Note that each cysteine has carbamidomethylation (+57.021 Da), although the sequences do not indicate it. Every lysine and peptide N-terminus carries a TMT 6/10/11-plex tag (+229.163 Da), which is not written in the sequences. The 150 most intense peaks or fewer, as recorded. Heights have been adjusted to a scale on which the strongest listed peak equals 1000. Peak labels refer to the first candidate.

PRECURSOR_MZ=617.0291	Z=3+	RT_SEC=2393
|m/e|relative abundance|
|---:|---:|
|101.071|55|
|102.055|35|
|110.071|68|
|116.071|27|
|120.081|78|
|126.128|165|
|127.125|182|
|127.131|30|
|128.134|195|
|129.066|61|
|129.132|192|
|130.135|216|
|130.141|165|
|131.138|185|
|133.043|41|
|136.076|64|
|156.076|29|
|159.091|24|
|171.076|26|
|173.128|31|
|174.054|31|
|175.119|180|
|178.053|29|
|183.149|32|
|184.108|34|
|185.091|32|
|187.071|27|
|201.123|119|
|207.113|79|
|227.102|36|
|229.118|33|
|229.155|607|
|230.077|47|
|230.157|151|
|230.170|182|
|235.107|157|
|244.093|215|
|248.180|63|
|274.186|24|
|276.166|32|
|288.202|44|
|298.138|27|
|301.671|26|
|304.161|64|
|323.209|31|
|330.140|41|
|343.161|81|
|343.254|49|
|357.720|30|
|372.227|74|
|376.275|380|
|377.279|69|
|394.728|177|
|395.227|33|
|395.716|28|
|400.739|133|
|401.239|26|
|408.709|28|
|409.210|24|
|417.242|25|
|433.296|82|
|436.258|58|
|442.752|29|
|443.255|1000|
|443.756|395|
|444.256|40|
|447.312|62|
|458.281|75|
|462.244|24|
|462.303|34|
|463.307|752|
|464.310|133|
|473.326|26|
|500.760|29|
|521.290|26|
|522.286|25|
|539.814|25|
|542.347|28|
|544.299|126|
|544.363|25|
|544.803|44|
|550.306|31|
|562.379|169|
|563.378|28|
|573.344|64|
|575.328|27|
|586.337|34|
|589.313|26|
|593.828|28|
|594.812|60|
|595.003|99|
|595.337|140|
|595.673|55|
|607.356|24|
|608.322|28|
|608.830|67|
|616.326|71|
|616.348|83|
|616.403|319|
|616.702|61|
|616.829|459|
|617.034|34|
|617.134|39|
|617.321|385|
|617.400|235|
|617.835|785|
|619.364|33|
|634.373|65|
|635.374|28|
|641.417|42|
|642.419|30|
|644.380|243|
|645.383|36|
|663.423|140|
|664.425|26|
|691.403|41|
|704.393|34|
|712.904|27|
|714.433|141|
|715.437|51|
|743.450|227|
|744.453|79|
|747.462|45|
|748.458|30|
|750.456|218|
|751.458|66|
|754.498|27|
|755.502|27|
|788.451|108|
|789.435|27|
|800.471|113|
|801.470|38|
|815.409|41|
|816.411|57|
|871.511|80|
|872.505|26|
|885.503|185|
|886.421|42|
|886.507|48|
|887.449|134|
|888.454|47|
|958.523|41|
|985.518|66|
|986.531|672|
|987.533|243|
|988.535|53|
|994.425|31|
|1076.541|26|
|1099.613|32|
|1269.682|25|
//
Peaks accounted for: 102.055: Imm-E | 126.128: reporter ion | 127.125: reporter ion | 127.131: reporter ion | 128.134: reporter ion | 129.132: reporter ion | 130.135: reporter ion | 130.141: reporter ion | 131.138: reporter ion | 230.170: tag ion | 244.093: internal GAD | 323.209: y4-H2O++ | 343.161: internal VGAD | 343.254: b1 | 376.275: y1 | 377.279: y1 13C | 401.239: internal ISTV | 463.307: y2 | 464.310: y2 13C | 544.363: y3-H2O | 562.379: y3 | 563.378: y3 13C | 573.344: b3 | 644.380: b4 | 645.383: b4 13C | 663.423: y4 | 664.425: y4 13C | 743.450: b5 | 744.453: b5 13C | 750.456: y5 | 751.458: y5 13C | 800.471: b6 | 801.470: b6 13C | 871.511: b7 | 986.531: b8 | 987.533: b8 13C | 988.535: b8 13C2 | 1099.613: b9 | 1269.682: b11-H2O
Leading candidate: LTEAVGADISTVSK (high)
Modifications: only the fixed ones | Calculated monoisotopic mass: 1848.0610 Da | Bond coverage: 12 of 13 | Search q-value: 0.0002 | Protein: ArsR family transcriptional regulator (DQK91_12150, A0A6P1ZJN2) | Protein positions: 47-60 | Protein's organism: Oceanidesulfovibrio marinus

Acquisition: Species of origin: Oceanidesulfovibrio marinus. Recorded for this sample: run type: fraction series; strain: CS1; material: cells. Protease used: trypsin. Data were collected with HCD fragmentation on Q Exactive Plus.